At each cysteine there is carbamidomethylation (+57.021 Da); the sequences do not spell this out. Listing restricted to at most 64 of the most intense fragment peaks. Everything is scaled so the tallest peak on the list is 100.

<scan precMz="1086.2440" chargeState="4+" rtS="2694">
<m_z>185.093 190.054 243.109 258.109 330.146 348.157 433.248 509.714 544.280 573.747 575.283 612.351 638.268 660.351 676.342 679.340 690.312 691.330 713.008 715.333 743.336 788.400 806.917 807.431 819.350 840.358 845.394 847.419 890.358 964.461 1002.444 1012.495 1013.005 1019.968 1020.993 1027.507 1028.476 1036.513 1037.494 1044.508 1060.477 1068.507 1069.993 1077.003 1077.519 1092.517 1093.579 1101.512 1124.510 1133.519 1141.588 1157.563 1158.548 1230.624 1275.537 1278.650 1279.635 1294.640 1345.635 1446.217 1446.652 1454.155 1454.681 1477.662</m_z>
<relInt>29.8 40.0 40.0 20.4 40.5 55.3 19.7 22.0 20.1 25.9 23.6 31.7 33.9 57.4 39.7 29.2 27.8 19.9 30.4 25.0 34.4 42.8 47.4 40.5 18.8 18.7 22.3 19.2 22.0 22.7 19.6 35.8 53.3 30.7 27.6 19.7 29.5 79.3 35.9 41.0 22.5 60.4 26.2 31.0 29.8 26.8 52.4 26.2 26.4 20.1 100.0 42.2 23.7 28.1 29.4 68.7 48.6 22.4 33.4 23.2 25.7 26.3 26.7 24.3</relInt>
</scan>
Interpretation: [Acetyl]-M[Oxidation]NQTDKNQQEIPSYLNDEPPEGSM[Oxidation]KDHPQQQPGMLSR [favoured] or [Acetyl]-M[Oxidation]NQTDKNQQEIPSYLNDEPPEGSMKDHPQQQPGM[Oxidation]LSR [outside chance]
Same sequence; the site is what is uncertain.
Protein: Transmembrane protein 263 (TMEM263, Q8WUH6); Residues: 1-37; Measured neutral mass: 4340.947 Da
Matched peaks for the leading candidate: 1141.588 = y10, 1278.650 = y11, 1068.507 = y19^2+, 660.351 = y6, 348.157 = internal-PSY, 788.400 = y7, 1044.508 = y9, 330.146 = internal-PSY-H2O, 190.054 = b1, 743.336 = b12^2+, 638.268 = b10^2+, 1019.968 = y18^2+, 1275.537 = b10, 690.312 = internal-PSYLND, 1124.510 = y20-NH3^2+, 573.747 = b9^2+, 1477.662 = y26^2+, 575.283 = internal-PSYLN, 509.714 = b8^2+, 890.358 = b7, 1027.507 = y9-NH3

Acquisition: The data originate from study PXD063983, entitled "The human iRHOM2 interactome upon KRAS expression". Origin (species): Homo sapiens. Sample details: material: cells (anti-HA immunoprecipitate); genotype: empty vector; treatment: GFP control; medium: DMEM high glucose with 10% FBS; extract: anti-HA pull-down, on-bead tryptic digest. For digestion, trypsin was used. Recorded with HCD fragmentation (instrument: Q Exactive).